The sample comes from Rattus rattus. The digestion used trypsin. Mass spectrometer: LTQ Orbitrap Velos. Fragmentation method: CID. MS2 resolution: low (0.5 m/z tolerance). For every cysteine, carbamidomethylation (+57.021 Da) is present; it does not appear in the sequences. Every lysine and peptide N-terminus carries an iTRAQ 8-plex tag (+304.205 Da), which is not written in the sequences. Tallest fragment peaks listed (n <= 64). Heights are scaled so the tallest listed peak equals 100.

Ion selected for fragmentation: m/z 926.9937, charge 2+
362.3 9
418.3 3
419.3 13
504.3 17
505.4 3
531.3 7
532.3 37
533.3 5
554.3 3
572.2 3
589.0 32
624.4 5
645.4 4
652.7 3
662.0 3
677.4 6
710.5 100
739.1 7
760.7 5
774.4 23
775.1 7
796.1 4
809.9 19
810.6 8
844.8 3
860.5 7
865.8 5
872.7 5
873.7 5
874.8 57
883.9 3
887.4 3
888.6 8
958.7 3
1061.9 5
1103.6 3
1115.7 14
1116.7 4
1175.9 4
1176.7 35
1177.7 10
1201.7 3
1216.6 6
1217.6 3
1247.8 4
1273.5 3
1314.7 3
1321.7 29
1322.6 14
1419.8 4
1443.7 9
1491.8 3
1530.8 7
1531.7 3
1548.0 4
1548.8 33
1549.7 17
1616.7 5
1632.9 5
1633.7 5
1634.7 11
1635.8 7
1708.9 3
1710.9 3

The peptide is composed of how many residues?
The peptide is 14 residues long.

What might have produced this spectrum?
GGLPKDAGDGAAES 99%

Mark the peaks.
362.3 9 b1
418.3 3 none
419.3 13 b2
504.3 17 a3
505.4 3 none
531.3 7 none
532.3 37 b3
533.3 5 b3 iso1
554.3 3 none
572.2 3 none
589.0 32 none
624.4 5 none
645.4 4 none
652.7 3 none
662.0 3 none
677.4 6 y8
710.5 100 b9(2+)
739.1 7 none
760.7 5 none
774.4 23 b11(2+) or y9-18
775.1 7 none
796.1 4 none
809.9 19 b12(2+)
810.6 8 none
844.8 3 none
860.5 7 none
865.8 5 none
872.7 5 none
873.7 5 none
874.8 57 b13(2+)
883.9 3 none
887.4 3 none
888.6 8 none
958.7 3 none
1061.9 5 b5
1103.6 3 none
1115.7 14 none
1116.7 4 none
1175.9 4 none
1176.7 35 b6
1177.7 10 b6 iso1
1201.7 3 none
1216.6 6 none
1217.6 3 none
1247.8 4 b7
1273.5 3 none
1314.7 3 none
1321.7 29 y11
1322.6 14 y11 iso1
1419.8 4 b9
1443.7 9 none
1491.8 3 y13
1530.8 7 b11-17
1531.7 3 b11-17 iso1
1548.0 4 b11
1548.8 33 none
1549.7 17 none
1616.7 5 none
1632.9 5 none
1633.7 5 none
1634.7 11 none
1635.8 7 none
1708.9 3 none
1710.9 3 none

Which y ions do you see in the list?
y8, y11 and y13.